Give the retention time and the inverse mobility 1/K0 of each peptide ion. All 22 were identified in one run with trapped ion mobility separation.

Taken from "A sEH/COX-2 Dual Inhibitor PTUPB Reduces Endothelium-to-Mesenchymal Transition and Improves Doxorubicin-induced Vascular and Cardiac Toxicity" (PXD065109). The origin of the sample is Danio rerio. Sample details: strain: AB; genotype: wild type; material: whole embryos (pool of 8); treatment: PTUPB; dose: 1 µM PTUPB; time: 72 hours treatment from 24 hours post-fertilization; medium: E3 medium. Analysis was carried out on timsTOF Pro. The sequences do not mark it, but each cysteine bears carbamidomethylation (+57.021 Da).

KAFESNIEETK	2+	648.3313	23.1	0.930
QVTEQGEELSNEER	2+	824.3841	23.4	0.967
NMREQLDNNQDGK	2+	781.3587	19.7	0.976
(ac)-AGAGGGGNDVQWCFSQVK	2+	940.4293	45.5	1.161
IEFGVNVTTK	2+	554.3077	56.9	0.859
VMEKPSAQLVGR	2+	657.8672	26.8	0.941
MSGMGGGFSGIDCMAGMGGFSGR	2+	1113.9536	65.0	1.167
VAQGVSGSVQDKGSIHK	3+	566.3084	20.6	0.833
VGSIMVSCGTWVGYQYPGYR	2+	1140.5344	64.7	1.202
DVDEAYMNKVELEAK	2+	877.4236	59.2	1.105
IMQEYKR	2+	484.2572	19.2	0.806
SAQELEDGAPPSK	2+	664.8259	22.6	0.896
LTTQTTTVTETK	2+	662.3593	22.6	0.937
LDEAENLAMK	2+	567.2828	29.1	0.863
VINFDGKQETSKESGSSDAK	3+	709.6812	22.9	0.925
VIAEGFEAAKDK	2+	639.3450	26.5	0.957
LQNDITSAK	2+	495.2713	21.6	0.803
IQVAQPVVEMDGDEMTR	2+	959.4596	56.0	1.106
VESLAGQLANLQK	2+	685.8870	58.7	0.958
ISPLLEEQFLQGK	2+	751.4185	67.3	1.012
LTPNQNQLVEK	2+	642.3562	26.0	0.911
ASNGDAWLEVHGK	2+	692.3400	30.0	0.979